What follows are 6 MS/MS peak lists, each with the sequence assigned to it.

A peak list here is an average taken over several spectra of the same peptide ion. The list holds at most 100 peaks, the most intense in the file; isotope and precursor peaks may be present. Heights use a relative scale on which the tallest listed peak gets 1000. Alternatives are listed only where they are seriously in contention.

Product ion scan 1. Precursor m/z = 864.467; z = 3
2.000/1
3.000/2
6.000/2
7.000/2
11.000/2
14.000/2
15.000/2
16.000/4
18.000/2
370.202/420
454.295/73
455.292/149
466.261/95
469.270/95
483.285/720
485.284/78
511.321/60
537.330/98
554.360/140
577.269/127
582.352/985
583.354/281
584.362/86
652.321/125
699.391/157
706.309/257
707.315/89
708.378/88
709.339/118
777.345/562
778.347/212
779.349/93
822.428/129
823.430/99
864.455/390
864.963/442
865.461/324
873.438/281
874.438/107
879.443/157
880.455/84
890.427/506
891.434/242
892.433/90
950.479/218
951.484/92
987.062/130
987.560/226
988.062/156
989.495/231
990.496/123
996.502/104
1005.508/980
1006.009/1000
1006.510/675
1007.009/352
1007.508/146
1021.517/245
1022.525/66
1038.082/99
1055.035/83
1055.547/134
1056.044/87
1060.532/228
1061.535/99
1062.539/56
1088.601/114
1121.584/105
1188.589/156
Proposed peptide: AVQALVPPGSVVDGLGAAVLAEC(+57.02)EIR
Assignment confidence: 90%
Fragment assignments:
1006.009	y20^2+ isotope
582.352	b6
1005.508	y20^2+
483.285	b5
1006.510	y20^2+ 2nd isotope
777.345	y6
890.427	y7
370.202	b4
864.455	precursor^3+
1007.009	y20^2+ 3rd isotope
583.354	b6 isotope
706.309	y5
891.434	y7 isotope
989.495	y8
1060.532	y9
778.347	y6 isotope
1188.589	y11
455.292	a5
554.360	a6
1055.547	y21^2+ isotope
577.269	y4
990.496	y8 isotope
996.502	y20-H2O^2+
1061.535	y9 isotope
466.261	b5-NH3
779.349	y6 2nd isotope
892.433	y7 2nd isotope
707.315	y5 isotope
1056.044	y21^2+ 2nd isotope
584.362	b6 2nd isotope
1055.035	y21^2+
1062.539	y9 2nd isotope

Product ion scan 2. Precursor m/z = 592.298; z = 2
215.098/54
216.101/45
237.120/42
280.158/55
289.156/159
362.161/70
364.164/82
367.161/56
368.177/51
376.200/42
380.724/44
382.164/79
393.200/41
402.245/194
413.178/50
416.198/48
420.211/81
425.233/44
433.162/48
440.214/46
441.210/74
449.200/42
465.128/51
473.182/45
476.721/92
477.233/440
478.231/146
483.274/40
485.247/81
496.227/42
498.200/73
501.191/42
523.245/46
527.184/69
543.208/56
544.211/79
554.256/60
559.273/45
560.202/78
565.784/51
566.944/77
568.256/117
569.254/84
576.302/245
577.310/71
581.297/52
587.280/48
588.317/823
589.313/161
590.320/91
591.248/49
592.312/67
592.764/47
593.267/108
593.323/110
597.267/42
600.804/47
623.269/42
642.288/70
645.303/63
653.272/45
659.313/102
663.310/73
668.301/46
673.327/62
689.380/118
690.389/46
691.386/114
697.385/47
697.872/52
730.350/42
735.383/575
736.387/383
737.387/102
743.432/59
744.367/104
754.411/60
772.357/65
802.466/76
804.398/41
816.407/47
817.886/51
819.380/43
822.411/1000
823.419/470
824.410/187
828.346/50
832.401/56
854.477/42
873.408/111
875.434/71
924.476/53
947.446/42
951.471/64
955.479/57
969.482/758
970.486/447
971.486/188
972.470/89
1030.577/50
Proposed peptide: DVFSFWLNR
Assignment confidence: 99%
Fragment assignments:
822.411	y6
588.317	y4
969.482	y7
735.383	y5
823.419	y6 isotope
970.486	y7 isotope
736.387	y5 isotope
402.245	y3
971.486	y7 2nd isotope
824.410	y6 2nd isotope
589.313	y4 isotope
289.156	y2
568.256	internal FSFW
737.387	y5 2nd isotope
476.721	y7-NH3^2+
590.320	y4 2nd isotope
569.254	internal FSFW isotope
485.247	y7^2+
362.161	b3
951.471	y7-H2O
215.098	b2
449.200	b4
804.398	y6-H2O

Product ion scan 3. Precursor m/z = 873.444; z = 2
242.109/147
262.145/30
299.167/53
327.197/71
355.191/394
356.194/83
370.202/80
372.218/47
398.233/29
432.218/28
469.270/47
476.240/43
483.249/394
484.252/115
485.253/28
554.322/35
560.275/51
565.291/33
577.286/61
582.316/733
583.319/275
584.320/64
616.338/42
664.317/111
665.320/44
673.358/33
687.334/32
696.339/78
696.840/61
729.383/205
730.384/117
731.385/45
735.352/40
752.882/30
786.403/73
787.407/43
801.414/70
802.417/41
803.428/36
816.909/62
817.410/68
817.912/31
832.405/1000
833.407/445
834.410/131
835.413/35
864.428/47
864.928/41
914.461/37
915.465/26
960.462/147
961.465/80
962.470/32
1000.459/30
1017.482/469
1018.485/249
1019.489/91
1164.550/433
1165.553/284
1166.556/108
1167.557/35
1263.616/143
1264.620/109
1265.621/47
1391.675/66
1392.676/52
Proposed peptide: (+42.01)-AAGLQVFGQPASTDVSR
Assignment confidence: 99%
Fragment assignments:
832.405	y8
582.316	b6
1017.482	y10
833.407	y8 isotope
1164.550	y11
355.191	b4
483.249	b5
1165.553	y11 isotope
583.319	b6 isotope
1018.485	y10 isotope
729.383	b7
242.109	b3
960.462	y9
1263.616	y12
834.410	y8 2nd isotope
730.384	b7 isotope
484.252	b5 isotope
664.317	y6
1264.620	y12 isotope
1166.556	y11 2nd isotope
1019.489	y10 2nd isotope
356.194	b4 isotope
961.465	y9 isotope
370.202	internal AGLQ
696.339	y13^2+
786.403	b8
327.197	a4
817.410	y16^2+ isotope
1391.675	y13
584.320	b6 2nd isotope
816.909	y16^2+
696.840	y13^2+ isotope
577.286	y5
299.167	internal GLQ
1392.676	y13 isotope
864.428	precursor-H2O^2+
1265.621	y12 2nd isotope
731.385	b7 2nd isotope
665.320	y6 isotope
476.240	y4
787.407	b8 isotope
864.928	precursor-H2O^2+ isotope
735.352	y7
914.461	b9
1167.557	y11 3rd isotope
835.413	y8 3rd isotope
554.322	a6
565.291	b6-NH3
962.470	y9 2nd isotope
687.334	y13-H2O^2+
817.912	y16^2+ 2nd isotope
1000.459	y10-NH3
752.882	y14^2+
262.145	y2
398.233	internal GLQV
485.253	b5 2nd isotope
432.218	internal QVFG
915.465	b9 isotope

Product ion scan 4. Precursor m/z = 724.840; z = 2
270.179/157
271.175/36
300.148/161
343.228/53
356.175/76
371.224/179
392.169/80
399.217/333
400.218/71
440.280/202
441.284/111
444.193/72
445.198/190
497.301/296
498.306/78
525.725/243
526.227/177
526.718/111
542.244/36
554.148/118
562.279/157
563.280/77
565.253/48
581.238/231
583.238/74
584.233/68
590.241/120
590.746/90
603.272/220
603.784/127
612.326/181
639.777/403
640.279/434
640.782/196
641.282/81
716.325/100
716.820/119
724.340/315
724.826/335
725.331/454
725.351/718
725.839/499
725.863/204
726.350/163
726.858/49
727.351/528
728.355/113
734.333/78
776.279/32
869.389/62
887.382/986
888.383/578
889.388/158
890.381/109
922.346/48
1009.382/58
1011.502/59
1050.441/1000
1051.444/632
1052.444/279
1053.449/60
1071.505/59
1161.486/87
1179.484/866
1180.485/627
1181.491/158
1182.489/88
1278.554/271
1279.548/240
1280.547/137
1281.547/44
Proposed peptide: AVVEYC(+57.02)DDGPPVK
Assignment confidence: 99%
Fragment assignments:
1050.441	y9
887.382	y8
1179.484	y10
1051.444	y9 isotope
1180.485	y10 isotope
888.383	y8 isotope
727.351	y7
725.839	precursor^2+ 2nd isotope
725.331	precursor^2+ isotope
640.279	y11^2+ isotope
639.777	y11^2+
724.826	precursor^2+
399.217	b4
497.301	y5
1052.444	y9 2nd isotope
1278.554	y11
525.725	y9^2+
1279.548	y11 isotope
581.238	y10-H2O^2+
440.280	y4
640.782	y11^2+ 2nd isotope
612.326	y6
371.224	a4
526.227	y9^2+ isotope
726.350	precursor^2+ 3rd isotope
1181.491	y10 2nd isotope
889.388	y8 2nd isotope
562.279	b5
270.179	b3
1280.547	y11 2nd isotope
590.241	y10^2+
716.820	precursor-NH3^2+ isotope
554.148	internal YC(+57.02)DD
728.355	y7 isotope
441.284	y4 isotope
890.381	y8 3rd isotope
716.325	precursor-NH3^2+
590.746	y10^2+ isotope
1182.489	y10 3rd isotope
1161.486	y10-H2O
641.282	y11^2+ 3rd isotope
498.306	y5 isotope
563.280	b5 isotope
444.193	y8^2+
400.218	b4 isotope
1053.449	y9 3rd isotope
1009.382	b9
343.228	y3
1281.547	y11 3rd isotope

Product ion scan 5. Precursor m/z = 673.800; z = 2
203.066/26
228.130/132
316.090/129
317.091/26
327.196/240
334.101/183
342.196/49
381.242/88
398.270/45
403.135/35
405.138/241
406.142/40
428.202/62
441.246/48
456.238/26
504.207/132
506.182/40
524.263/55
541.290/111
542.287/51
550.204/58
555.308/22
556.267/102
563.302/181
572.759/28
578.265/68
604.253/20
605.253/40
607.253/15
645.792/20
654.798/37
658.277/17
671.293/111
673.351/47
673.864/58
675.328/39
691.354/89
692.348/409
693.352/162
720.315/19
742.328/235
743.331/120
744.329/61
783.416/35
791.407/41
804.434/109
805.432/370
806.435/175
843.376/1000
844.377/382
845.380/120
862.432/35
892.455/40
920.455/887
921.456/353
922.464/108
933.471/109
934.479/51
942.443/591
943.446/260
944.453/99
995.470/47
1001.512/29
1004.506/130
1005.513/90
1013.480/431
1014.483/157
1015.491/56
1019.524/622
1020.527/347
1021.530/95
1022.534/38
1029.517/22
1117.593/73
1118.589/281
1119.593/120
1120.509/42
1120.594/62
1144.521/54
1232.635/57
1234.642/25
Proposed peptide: DSMAVTADDFFK
Assignment confidence: 99%
Fragment assignments:
843.376	y7
942.443	y8
1013.480	y9
844.377	y7 isotope
943.446	y8 isotope
405.138	b4
742.328	y6
334.101	b3
1014.483	y9 isotope
504.207	b5
316.090	b3-H2O
845.380	y7 2nd isotope
743.331	y6 isotope
671.293	y5
556.267	y4
944.453	y8 2nd isotope
744.329	y6 2nd isotope
1015.491	y9 2nd isotope
1144.521	y10
441.246	y3
995.470	y9-H2O
406.142	b4 isotope
605.253	b6
403.135	internal TADD
572.759	y10^2+
203.066	b2
317.091	b3-H2O isotope
658.277	b7-H2O

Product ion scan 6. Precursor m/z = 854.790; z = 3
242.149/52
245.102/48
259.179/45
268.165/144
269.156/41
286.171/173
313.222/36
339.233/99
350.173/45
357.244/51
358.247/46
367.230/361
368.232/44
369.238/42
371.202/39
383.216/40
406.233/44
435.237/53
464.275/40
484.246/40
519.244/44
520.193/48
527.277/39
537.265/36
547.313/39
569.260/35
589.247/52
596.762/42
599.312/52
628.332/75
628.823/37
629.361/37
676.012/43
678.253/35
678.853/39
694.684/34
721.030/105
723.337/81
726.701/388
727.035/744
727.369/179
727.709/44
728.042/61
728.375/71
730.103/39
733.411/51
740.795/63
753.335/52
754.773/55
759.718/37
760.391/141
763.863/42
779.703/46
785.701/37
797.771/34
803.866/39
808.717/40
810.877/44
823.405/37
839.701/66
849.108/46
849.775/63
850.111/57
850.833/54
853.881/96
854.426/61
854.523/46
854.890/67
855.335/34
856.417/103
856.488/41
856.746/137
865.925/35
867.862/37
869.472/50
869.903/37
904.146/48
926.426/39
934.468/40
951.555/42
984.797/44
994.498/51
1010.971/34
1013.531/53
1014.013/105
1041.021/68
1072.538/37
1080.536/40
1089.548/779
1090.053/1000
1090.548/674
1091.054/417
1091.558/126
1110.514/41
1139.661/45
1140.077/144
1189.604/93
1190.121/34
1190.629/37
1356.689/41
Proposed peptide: ALTVPGPVDAWVTALSDHGGVLSATK
Assignment confidence: 90%
Fragment assignments:
1090.053	y22^2+ isotope
1089.548	y22^2+
1090.548	y22^2+ 2nd isotope
1091.054	y22^2+ 3rd isotope
367.230	b4-H2O
286.171	b3
268.165	b3-H2O
1189.604	y24^2+
628.332	y13^2+
1041.021	y21^2+
435.237	y9^2+
1013.531	b21-H2O^2+
869.472	y9
849.108	precursor-NH3^3+
368.232	b4-H2O isotope
406.233	y4
1356.689	y14
464.275	b5-H2O
484.246	y10-NH3^2+
1080.536	y22-H2O^2+
527.277	y11-H2O^2+
678.853	y14^2+
628.823	y13^2+ isotope
759.718	y23^3+
1190.629	y24^2+ 2nd isotope
537.265	internal PGPVDA
569.260	internal PVDAW
1190.121	y24^2+ isotope

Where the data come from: Source organism: Zea mays. Precursor fragmentation: CID.